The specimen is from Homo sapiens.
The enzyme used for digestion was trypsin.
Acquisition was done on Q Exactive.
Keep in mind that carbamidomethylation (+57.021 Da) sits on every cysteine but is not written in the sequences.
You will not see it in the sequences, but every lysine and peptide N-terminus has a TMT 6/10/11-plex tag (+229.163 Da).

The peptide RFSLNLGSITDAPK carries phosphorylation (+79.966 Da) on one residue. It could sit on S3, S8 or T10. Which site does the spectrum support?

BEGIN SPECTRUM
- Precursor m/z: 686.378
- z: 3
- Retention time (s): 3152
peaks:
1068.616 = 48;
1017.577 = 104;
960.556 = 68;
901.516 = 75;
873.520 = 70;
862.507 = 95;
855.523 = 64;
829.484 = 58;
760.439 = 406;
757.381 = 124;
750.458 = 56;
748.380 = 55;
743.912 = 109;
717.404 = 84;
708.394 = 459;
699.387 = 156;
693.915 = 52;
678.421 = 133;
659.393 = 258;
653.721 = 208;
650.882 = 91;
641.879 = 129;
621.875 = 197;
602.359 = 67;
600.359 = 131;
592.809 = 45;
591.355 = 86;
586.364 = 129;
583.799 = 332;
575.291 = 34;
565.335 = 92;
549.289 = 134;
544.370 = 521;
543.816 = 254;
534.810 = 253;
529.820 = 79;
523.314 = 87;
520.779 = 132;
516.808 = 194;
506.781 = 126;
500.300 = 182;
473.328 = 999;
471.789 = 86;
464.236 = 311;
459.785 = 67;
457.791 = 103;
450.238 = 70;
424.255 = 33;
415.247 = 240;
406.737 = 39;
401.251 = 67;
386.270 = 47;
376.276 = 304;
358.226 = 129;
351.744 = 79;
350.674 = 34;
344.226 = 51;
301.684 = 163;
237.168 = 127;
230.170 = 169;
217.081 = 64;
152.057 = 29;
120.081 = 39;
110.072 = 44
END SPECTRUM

Ion(s) b5^2+ at 464.236, b6^2+ at 520.779 and b7^2+ at 549.289: match for S3, no match for S8. b5^2+ at 464.236, b7^2+ at 549.289 and y5 at 760.439 can be matched with the modification on S3, but not with it on T10. The location is S3: RFS[Phospho]LNLGSITDAPK.

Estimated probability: 99%
Ion assignments: y2 at 473.33 | y3 at 544.37 | b11-98^2+ at 708.39 | y5 at 760.44 | b8-18^2+ at 583.80 | b5^2+ at 464.24 | y1 at 376.28 | y4 at 659.39 | b8-98^2+ at 543.82 | b5-98^2+ at 415.25 | parent-98^3+ at 653.72 | b7-98^2+ at 500.30 | whole tag at 230.17 | b3-98^2+ at 301.68 | b7^2+ at 549.29 | b6^2+ at 520.78 | b9-98^2+ at 600.36 | b4-98^2+ at 358.23 | y2^2+ at 237.17 | b11^2+ at 757.38 | b12-98^2+ at 743.91 | y8 at 1017.58 | b10-98^2+ at 650.88 | b6-98^2+ at 471.79 | y6 at 873.52 | y7 at 960.56 | b3-98 at 602.36 | int TD at 217.08 | b5-98 at 829.48 | b11-18^2+ at 748.38 | b1 at 386.27 | b8^2+ at 592.81 | imm. F at 120.08 | b3^2+ at 350.67